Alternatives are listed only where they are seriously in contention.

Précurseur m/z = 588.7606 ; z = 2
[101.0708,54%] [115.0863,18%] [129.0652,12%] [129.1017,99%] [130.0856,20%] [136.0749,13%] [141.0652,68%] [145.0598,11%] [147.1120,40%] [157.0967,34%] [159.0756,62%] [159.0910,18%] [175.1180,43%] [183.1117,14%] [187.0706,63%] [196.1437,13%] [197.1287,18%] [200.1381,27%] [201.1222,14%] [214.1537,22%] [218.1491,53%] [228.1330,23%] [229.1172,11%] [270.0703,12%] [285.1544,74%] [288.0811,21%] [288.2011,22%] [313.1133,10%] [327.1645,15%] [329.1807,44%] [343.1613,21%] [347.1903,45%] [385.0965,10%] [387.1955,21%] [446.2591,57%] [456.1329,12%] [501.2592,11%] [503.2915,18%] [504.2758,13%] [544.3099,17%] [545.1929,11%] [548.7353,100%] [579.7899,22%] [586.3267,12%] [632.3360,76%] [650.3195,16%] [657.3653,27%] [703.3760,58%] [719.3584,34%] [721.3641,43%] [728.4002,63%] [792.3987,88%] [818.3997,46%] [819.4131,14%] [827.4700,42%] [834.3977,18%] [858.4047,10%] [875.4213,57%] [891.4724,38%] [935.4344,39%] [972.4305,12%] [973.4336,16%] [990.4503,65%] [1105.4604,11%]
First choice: ADN(deam)GDAWVEAK, probability 99%
Modified residues: deamidation on N3
Chemical formula: C50H73N13O20
Calculated mass: 1175.5095 Da
Precursor error: -2.4 ppm
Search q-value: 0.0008
Source protein: Chaperone protein DnaK (dnaK, O34241)
Position in protein: 95-105
Neutral mass: 1175.507 Da
Residues whose order the peaks leave open: A1-D2
Explained peaks:
[101.0708,54%](unassigned) [115.0863,18%](unassigned) [129.0652,12%](unassigned) [129.1017,99%](y1-H2O) [130.0856,20%](y1-NH3) [136.0749,13%](unassigned) [141.0652,68%](unassigned) [145.0598,11%](unassigned) [147.1120,40%](y1) [157.0967,34%](unassigned) [159.0756,62%](a2) [159.0910,18%](immonium W) [175.1180,43%](unassigned) [183.1117,14%](unassigned) [187.0706,63%](b2) [196.1437,13%](unassigned) [197.1287,18%](unassigned) [200.1381,27%](y2-H2O) [201.1222,14%](y2-NH3) [214.1537,22%](unassigned) [218.1491,53%](y2) [228.1330,23%](unassigned) [229.1172,11%](unassigned) [270.0703,12%](unassigned) [285.1544,74%](unassigned) [288.0811,21%](int DN(deam)G) [288.2011,22%](unassigned) [313.1133,10%](unassigned) [327.1645,15%](unassigned) [329.1807,44%](y3-H2O) [343.1613,21%](unassigned) [347.1903,45%](y3) [385.0965,10%](unassigned) [387.1955,21%](unassigned) [446.2591,57%](y4) [456.1329,12%](b5-H2O) [501.2592,11%](unassigned) [503.2915,18%](unassigned) [504.2758,13%](unassigned) [544.3099,17%](unassigned) [545.1929,11%](unassigned) [548.7353,100%](unassigned) [579.7899,22%](unassigned) [586.3267,12%](unassigned) [632.3360,76%](y5) [650.3195,16%](unassigned) [657.3653,27%](unassigned) [703.3760,58%](y6) [719.3584,34%](unassigned) [721.3641,43%](unassigned) [728.4002,63%](unassigned) [792.3987,88%](unassigned) [818.3997,46%](y7) [819.4131,14%](unassigned) [827.4700,42%](unassigned) [834.3977,18%](unassigned) [858.4047,10%](unassigned) [875.4213,57%](y8) [891.4724,38%](unassigned) [935.4344,39%](unassigned) [972.4305,12%](y9-H2O) [973.4336,16%](unassigned) [990.4503,65%](y9) [1105.4604,11%](unassigned)

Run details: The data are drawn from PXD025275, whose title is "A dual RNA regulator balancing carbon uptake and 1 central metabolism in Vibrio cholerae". organism=Vibrio cholerae O1 biovar El Tor str. N16961. Sample conditions: material: cell lysate immunoprecipitate; genotype: wild type with empty vector control; treatment: anti-FLAG pull-down; medium: LB; time: mid-log phase. The enzyme used for digestion was trypsin. MS2 spectra: HCD, acquired on Q Exactive Plus.